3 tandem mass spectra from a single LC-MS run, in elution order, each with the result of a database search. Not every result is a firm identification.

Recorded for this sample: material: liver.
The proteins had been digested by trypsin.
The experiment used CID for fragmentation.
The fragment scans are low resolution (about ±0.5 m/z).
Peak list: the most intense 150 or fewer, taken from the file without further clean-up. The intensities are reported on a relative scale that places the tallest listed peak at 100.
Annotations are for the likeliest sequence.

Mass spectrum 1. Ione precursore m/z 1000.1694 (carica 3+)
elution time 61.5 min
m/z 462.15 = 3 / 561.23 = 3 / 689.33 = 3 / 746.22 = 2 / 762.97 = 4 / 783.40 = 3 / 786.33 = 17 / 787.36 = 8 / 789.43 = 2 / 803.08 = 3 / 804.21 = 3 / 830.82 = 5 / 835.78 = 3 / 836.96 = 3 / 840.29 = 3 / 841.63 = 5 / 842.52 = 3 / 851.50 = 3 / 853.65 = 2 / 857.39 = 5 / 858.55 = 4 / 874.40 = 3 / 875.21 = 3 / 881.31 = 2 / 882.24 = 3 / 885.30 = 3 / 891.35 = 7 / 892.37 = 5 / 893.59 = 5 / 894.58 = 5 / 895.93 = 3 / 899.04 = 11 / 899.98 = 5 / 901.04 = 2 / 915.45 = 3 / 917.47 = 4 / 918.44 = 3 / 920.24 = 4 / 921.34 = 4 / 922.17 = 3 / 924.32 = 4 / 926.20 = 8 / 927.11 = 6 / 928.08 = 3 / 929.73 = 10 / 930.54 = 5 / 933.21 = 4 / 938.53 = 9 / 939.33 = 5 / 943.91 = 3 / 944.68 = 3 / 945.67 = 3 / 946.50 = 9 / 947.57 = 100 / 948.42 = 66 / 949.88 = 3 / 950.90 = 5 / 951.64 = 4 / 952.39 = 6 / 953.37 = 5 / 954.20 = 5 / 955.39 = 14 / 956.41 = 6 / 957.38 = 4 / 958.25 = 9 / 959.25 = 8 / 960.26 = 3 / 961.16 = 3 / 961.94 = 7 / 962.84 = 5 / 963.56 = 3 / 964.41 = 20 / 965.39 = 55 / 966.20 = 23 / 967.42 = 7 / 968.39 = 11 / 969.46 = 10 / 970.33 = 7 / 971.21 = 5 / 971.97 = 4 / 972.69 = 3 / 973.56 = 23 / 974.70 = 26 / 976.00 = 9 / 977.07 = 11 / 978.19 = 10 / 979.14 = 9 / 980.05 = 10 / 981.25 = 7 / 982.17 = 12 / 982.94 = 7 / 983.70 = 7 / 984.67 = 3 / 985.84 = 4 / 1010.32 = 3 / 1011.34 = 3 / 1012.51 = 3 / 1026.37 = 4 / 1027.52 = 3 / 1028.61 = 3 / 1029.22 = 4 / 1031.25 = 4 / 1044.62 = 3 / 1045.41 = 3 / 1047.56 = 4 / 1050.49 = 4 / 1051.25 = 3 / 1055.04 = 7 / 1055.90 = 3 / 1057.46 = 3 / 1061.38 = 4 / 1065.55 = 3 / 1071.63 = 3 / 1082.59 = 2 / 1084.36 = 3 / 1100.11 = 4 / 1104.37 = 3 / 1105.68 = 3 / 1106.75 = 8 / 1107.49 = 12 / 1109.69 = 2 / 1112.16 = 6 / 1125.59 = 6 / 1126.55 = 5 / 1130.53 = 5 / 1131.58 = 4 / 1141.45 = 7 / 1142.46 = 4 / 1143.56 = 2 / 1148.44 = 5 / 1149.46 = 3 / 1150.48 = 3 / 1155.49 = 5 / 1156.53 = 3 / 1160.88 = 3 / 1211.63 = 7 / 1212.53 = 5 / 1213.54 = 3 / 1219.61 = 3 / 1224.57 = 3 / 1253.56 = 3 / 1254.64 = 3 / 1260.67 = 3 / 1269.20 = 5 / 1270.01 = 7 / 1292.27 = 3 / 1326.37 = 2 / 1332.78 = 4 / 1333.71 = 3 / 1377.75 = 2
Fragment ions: {"462.15": "b4", "561.23": "b5", "786.33": "y7", "787.36": "y7 M+1", "891.35": "b8", "892.37": "b8 M+1", "926.20": "y17^2+", "929.73": "b17^2+ or y26^3+", "958.25": "b18^2+", "976.00": "y18^2+", "1107.49": "b21^2+", "1141.45": "y11", "1142.46": "y11 M+1", "1148.44": "b11", "1149.46": "b11 M+1"}
Hits:
1) [Carbamidomethyl]-GPHLVQSDGTVPFWAHAGNAIPSADQIR (confidence 45%)
2) GPH[Carbamidomethyl]LVQSDGTVPFWAHAGNAIPSADQIR (confidence 20%)
3) other (confidence 35%)
The site of the modification is ambiguous.

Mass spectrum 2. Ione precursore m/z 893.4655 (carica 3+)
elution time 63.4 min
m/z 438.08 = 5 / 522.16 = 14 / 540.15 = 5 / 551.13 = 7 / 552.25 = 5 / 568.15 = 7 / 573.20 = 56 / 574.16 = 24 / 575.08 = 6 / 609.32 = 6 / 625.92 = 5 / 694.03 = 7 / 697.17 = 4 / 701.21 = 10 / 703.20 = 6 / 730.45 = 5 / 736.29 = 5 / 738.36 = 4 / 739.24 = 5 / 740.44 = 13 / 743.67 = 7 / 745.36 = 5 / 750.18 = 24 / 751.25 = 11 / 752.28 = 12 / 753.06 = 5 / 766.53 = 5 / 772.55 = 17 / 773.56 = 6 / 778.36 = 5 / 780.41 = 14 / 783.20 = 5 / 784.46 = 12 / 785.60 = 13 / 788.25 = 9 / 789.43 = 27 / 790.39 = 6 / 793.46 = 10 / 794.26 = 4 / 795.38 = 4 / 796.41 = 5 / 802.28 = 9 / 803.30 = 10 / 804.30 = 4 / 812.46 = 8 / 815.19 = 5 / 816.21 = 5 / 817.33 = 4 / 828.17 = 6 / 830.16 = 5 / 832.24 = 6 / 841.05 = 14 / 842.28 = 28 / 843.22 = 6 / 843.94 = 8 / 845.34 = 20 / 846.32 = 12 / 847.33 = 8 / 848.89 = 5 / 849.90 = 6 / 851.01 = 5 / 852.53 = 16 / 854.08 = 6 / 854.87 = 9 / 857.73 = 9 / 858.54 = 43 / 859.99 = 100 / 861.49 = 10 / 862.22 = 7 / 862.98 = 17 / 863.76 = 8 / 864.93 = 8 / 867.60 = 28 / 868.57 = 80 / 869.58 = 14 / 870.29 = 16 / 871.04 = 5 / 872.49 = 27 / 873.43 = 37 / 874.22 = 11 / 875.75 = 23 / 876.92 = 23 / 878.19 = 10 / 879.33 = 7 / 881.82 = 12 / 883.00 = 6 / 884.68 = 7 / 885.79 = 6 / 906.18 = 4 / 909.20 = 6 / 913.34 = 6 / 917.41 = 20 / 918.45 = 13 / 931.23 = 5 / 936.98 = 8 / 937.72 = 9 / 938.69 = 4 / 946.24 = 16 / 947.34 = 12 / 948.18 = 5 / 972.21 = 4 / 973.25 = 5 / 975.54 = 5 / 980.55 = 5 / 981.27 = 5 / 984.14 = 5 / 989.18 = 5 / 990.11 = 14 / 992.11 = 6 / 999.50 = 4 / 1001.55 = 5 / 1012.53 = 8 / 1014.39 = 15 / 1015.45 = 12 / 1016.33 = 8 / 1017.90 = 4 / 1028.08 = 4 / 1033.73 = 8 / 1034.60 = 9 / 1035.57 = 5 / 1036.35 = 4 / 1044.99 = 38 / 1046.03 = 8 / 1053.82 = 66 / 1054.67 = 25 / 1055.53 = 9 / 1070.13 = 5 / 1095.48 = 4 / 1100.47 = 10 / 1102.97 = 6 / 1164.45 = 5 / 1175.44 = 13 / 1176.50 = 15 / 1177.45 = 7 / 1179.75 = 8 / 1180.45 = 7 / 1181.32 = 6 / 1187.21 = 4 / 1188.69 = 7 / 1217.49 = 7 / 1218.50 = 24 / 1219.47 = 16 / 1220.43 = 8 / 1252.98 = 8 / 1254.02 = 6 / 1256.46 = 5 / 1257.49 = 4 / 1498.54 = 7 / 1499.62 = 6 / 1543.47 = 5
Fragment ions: {"573.20": "y5", "574.16": "y5 M+1", "701.21": "y6", "750.18": "b14^2+", "752.28": "y14^2+", "784.46": "b15-18^2+", "788.25": "y7", "802.28": "y15^2+", "845.34": "y8", "846.32": "y8 M+1", "917.41": "b17^2+", "946.24": "y9 or b18^2+", "1044.99": "b20-18^2+ or b20-17^2+", "1053.82": "b20^2+", "1175.44": "b11", "1180.45": "y11", "1181.32": "y11 M+1"}
Hits:
1) VGEALVSH[Carbamidomethyl]PEVPLISFTGSQPTAER (confidence 20%)
2) [Carbamidomethyl]-VGEALVSHPEVPLISFTGSQPTAER (confidence 15%)
3) other (confidence 65%)
The site of the modification is ambiguous.

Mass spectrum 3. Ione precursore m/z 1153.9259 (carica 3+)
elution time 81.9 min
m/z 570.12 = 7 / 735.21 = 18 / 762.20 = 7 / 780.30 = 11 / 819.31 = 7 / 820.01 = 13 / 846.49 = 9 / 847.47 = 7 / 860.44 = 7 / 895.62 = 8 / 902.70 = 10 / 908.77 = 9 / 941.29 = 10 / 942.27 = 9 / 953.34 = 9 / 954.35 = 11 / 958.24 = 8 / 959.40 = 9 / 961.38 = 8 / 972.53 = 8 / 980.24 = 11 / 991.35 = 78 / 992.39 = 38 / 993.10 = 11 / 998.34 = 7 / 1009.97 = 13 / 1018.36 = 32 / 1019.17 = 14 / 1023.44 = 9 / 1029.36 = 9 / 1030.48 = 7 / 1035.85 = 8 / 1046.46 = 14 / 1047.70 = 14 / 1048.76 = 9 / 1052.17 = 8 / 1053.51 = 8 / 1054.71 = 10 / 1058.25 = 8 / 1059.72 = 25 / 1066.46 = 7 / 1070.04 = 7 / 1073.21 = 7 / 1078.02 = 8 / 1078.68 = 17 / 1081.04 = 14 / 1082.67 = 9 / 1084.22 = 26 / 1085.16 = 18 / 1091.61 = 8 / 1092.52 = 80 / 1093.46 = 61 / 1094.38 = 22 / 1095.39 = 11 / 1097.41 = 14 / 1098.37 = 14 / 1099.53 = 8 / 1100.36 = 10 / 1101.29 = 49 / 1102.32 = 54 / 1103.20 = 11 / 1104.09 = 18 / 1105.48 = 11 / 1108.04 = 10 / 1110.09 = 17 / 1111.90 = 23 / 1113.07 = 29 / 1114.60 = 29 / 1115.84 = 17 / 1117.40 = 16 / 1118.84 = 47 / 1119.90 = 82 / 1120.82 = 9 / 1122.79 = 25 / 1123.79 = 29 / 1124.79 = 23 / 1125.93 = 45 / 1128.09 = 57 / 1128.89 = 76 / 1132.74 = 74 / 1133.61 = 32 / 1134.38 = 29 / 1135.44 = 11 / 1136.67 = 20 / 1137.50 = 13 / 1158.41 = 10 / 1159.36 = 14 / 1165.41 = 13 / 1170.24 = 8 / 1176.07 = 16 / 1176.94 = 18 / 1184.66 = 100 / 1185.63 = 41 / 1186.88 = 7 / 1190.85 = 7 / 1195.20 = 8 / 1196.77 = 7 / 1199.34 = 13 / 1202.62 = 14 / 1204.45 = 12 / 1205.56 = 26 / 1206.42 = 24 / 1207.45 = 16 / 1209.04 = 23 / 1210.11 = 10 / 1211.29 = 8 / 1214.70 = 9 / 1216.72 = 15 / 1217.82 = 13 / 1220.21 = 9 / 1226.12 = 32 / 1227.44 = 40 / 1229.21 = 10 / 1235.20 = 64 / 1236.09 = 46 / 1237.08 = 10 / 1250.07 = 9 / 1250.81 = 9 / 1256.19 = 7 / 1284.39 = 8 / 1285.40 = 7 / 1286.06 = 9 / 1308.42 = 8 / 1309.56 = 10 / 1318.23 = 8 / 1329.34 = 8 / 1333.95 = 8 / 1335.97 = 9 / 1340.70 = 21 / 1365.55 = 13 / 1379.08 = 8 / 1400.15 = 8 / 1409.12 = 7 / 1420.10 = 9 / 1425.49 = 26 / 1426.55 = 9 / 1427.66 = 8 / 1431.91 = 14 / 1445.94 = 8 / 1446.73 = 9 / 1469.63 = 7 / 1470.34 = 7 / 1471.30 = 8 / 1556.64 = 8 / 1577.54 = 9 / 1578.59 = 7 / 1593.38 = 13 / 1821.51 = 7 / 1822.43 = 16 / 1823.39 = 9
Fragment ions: {"570.12": "y4", "780.30": "y6", "846.49": "b15^2+", "941.29": "y16^2+ or b8-17", "953.34": "b17^2+", "958.24": "b8", "991.35": "y8", "992.39": "y8 M+1", "1018.36": "b18^2+", "1029.36": "b9", "1030.48": "b9 M+1", "1046.46": "b19^2+", "1054.71": "y18^2+", "1078.02": "y28^3+", "1092.52": "y9", "1093.46": "y9 M+1", "1128.09": "b20^2+", "1158.41": "b10", "1184.66": "b21^2+", "1205.56": "y10", "1206.42": "y10 M+1", "1226.12": "b22-18^2+", "1235.20": "b22^2+", "1340.70": "b24^2+", "1425.49": "y12", "1426.55": "y12 M+1", "1445.94": "b26^2+"}
Hits:
1) IN[Deamidated]SQRPFNAEPPPELLTEGYITPNPIFFTR (confidence 20%)
2) INSQRPFN[Deamidated]AEPPPELLTEGYITPNPIFFTR (confidence 15%)
3) other (confidence 65%)
The site of the modification is ambiguous.